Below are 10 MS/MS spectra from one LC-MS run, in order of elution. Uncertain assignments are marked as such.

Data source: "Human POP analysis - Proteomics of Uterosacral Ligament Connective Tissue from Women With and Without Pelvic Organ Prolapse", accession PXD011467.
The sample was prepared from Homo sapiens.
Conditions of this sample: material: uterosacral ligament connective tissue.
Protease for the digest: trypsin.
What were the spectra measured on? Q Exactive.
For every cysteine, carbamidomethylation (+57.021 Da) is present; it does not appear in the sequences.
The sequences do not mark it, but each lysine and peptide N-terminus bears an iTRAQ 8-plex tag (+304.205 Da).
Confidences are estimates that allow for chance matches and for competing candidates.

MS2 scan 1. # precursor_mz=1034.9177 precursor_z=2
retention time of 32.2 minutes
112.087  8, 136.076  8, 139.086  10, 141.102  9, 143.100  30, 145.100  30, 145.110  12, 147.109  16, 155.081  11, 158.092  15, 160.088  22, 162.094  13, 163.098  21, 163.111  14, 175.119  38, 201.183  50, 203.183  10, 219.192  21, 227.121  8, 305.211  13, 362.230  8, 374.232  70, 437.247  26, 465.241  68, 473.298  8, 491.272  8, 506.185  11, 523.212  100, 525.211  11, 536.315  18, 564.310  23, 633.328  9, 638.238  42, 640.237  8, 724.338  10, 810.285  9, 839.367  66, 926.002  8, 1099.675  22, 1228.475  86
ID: CVCDPGYTGDDCGMR as its M+2 isotope (99%)
Mods: only the fixed ones
Share of listed intensity explained: 57%
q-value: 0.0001
Peak identities: y(4) = 523.212, y(11) = 1228.475, b(1) = 465.241, b(4) = 839.367, y(5) = 638.238, y(1) = 175.119, a(1) = 437.247, b(2) = 564.310, a(2) = 536.315, y(1)-NH3 = 158.092, whole tag = 305.211, int. PG = 155.081, y(4)-NH3 = 506.185, b(3) = 724.338, y(7) = 810.285, imm(Y) = 136.076, imm(R-NH3) = 112.087

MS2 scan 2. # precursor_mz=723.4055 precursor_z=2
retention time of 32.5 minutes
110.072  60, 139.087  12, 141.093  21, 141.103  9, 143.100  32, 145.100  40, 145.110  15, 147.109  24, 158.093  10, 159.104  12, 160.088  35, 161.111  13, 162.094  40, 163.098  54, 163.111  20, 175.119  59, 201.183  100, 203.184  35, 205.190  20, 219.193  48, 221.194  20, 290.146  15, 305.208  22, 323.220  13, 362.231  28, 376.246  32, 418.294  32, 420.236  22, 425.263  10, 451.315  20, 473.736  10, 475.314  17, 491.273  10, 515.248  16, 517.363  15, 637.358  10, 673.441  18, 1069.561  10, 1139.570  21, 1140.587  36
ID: ALEATTEHIR as its M+1 isotope (40%) / anything else (60%)
Peak identities: imm(H) = 110.072, y(1) = 175.119, b(1) = 376.246, y(9) = 1069.561, y(1)-NH3 = 158.093, y(3) = 425.263

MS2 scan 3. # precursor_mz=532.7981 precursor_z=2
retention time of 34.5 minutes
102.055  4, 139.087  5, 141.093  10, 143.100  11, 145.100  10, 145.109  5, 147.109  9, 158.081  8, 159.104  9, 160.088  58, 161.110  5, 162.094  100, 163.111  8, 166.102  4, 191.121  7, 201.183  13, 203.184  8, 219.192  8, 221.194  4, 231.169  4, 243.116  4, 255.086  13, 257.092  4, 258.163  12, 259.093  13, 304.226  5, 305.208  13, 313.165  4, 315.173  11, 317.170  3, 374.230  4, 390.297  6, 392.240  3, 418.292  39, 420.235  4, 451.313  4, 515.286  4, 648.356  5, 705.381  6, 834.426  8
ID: SAGQGEVL (65%) / anything else (35%)
Peak identities: whole tag = 305.208, b(6) = 834.426, b(5) = 705.381, b(4) = 648.356, imm(E) = 102.055, y(2) = 231.169, b(1) = 392.240

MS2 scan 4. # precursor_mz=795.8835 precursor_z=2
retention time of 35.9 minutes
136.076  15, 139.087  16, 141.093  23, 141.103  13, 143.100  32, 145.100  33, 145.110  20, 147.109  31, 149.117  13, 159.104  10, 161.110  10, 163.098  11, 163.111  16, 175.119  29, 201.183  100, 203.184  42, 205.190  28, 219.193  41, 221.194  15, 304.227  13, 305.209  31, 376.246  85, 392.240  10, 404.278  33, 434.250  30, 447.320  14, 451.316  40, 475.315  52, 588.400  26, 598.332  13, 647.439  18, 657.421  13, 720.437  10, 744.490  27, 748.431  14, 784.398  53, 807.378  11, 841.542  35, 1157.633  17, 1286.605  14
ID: SGNEN[+0.9840]GEFYLR (55%) / anything else (45%)
Peak identities: y(6) = 784.398, y(1) = 175.119, imm(Y) = 136.076, y(4) = 598.332, b(5) = 807.378, b(1) = 392.240

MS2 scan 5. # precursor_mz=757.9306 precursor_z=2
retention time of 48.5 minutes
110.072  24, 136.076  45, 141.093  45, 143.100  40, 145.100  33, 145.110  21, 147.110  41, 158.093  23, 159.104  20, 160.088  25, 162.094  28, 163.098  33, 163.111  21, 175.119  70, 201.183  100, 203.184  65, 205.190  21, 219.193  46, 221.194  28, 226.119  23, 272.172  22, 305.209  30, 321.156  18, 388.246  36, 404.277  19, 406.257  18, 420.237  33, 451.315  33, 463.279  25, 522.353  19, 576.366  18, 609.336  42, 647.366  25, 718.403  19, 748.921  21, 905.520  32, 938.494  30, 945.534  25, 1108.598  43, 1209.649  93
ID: TGLSLEVATYR as its M+1 isotope (99%)
Mods: only the fixed ones
Share of listed intensity explained: 28%
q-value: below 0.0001
Peak identities: y(1) = 175.119, imm(Y) = 136.076, y(10) = 1108.598, y(5) = 609.336, b(6) = 905.520, y(8) = 938.494, b(2) = 463.279, y(1)-NH3 = 158.093, prec-NH3++ = 748.921, b(1) = 406.257, b(3) = 576.366, y(2)-NH3 = 321.156

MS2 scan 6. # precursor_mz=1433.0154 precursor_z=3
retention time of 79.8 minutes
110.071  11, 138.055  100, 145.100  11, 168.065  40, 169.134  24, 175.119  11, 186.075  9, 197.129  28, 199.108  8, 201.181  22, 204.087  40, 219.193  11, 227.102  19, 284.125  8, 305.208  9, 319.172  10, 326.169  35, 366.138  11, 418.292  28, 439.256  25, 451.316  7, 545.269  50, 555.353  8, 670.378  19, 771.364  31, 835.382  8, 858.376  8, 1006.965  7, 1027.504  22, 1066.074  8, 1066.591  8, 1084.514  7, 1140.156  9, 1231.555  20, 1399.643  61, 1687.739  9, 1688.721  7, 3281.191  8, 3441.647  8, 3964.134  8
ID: LHDNQN[+0.9840]GWSGDSAPVELILSDETLPAPEFSPEPESGR as its M+1 isotope (80%) / LHDN[+0.9840]QNGWSGDSAPVELILSDETLPAPEFSPEPESGR as its M+1 isotope (5%) / anything else (15%)
Peak identities (best match): y(13) = 1399.643, y(5) = 545.269, int. PVE = 326.169, y(7) = 771.364, b(1) = 418.292, int. PVEL = 439.256, b(6) = 1027.504, y(11) = 1231.555, b(3) = 670.378, y(1) = 175.119, imm(H) = 110.071, y(3) = 319.172, b(13) = 1687.739, b(13)-H2O++ = 835.382, b(2) = 555.353, b(16)++ = 1006.965, b(7) = 1084.514

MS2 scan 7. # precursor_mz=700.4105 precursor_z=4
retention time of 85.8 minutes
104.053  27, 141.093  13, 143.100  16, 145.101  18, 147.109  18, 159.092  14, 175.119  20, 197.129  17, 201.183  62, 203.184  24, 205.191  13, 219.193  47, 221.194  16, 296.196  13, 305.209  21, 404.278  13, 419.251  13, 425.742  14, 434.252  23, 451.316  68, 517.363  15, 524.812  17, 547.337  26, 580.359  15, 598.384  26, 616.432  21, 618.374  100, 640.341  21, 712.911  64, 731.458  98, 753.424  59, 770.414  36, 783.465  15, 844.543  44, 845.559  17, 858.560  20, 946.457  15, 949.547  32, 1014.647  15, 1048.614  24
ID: ELAILLGMLDPAEKDEK as its M+1 isotope (99%)
Mods: only the fixed ones
Share of listed intensity explained: 44%
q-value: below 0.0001
Peak identities: b(3) = 618.374, b(4) = 731.458, y(1) = 451.316, y(7)++ = 712.911, b(5) = 844.543, imm(M) = 104.053, b(2) = 547.337, b(1) = 434.252, whole tag = 305.209, y(2) = 580.359, b(7) = 1014.647

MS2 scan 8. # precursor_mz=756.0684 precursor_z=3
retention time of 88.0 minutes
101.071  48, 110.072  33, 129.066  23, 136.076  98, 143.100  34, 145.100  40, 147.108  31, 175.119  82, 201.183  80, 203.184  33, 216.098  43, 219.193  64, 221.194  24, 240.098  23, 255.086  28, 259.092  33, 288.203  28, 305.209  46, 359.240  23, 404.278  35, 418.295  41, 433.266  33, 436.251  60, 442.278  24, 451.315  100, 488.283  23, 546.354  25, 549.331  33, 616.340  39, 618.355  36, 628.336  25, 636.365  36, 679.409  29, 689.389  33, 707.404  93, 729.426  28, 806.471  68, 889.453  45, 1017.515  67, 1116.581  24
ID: MLSAVSQQVQCIQEALR as its M+1 isotope (95%)
Mods: only the fixed ones
Share of listed intensity explained: 49%
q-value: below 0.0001
Peak identities: b(4) = 707.404, y(1) = 175.119, b(5) = 806.471, y(8) = 1017.515, b(1) = 436.251, imm(Q) = 101.071, y(7) = 889.453, int. SQ = 216.098, y(5) = 616.340, b(3)-H2O = 618.355, b(3) = 636.365, b(2) = 549.331, b(4)-H2O = 689.389, a(4) = 679.409, y(6) = 729.426, y(2) = 288.203, y(9) = 1116.581, y(4) = 488.283, y(3) = 359.240

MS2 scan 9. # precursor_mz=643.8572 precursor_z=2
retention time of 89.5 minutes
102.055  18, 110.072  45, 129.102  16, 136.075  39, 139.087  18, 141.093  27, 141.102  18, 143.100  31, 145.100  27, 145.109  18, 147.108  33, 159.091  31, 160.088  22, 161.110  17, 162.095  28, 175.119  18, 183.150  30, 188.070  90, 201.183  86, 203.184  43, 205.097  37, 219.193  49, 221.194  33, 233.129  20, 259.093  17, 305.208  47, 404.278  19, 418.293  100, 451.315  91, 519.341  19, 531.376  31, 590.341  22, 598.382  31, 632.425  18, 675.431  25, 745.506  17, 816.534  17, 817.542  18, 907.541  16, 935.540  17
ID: LLSGPYFW (99%)
Mods: only the fixed ones
Error: -1.2 ppm
Share of listed intensity explained: 25%
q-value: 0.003
Peak identities: b(1) = 418.293, whole tag = 305.208, imm(Y) = 136.075, y(1) = 205.097, b(2) = 531.376, imm(W) = 159.091, b(4) = 675.431, b(6) = 935.540

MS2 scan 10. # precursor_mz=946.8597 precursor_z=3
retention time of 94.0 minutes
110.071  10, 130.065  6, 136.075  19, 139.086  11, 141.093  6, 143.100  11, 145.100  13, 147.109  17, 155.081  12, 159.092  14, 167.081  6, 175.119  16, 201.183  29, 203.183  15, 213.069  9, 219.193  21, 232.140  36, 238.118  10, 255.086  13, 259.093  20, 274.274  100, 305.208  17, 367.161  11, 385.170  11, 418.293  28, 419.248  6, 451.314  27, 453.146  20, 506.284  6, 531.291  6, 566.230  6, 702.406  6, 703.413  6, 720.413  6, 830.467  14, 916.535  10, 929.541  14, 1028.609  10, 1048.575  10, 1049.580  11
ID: NSITLTNLTPGTEYVVSIVALN[+0.9840]GR as its M+1 isotope (80%) / anything else (20%)
Peak identities: y(2) = 232.140, imm(Y) = 136.075, y(1) = 175.119, y(8) = 830.467, y(9) = 929.541, int. PGTE = 385.170, b(7) 13C = 1049.580, b(7) = 1048.575, b(6)-H2O = 916.535, y(10) = 1028.609, y(5) = 531.291, b(4) = 720.413, b(2) = 506.284, b(1) = 419.248, b(4)-H2O 13C = 703.413, b(4)-H2O = 702.406